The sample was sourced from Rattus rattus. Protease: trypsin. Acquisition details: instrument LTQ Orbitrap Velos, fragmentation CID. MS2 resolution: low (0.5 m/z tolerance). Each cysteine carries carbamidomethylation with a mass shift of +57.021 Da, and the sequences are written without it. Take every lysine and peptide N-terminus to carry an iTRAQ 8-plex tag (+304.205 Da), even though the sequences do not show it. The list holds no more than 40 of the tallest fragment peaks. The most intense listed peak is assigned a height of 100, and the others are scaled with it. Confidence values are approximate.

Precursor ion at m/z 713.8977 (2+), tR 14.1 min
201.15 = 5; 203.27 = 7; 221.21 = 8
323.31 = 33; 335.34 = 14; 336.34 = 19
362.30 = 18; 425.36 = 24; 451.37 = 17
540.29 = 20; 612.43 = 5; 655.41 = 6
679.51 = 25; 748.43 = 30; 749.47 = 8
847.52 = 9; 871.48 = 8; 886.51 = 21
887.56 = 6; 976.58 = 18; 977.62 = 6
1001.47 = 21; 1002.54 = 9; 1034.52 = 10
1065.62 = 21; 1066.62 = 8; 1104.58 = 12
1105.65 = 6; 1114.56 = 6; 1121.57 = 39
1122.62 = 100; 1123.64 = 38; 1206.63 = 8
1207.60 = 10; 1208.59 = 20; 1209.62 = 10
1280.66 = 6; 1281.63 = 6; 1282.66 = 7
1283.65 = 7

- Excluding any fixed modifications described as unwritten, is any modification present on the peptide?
  No reportable modification.

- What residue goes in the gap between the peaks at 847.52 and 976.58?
  The gap comes to 129.06. The residue that fits is glutamate (E), residue mass 129.04.

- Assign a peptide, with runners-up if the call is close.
  GPSSDVEK (confidence 0.90)

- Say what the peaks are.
  b1 (362.30), y1 (451.37), y3 (679.51), b5 (748.43), b5 M+1 (749.47), b6 (847.52), b7 (976.58), b7 M+1 (977.62), y7 (1065.62), y7 M+1 (1066.62)

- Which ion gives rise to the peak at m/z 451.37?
  The peak at m/z 451.37 belongs to y1, i.e. the last residue (K), charge 1+.

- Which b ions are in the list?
  b1, b5, b6 and b7.

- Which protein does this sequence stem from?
  Vigilin (Hdlbp, Q9Z1A6, Rattus norvegicus), residues 704 to 711.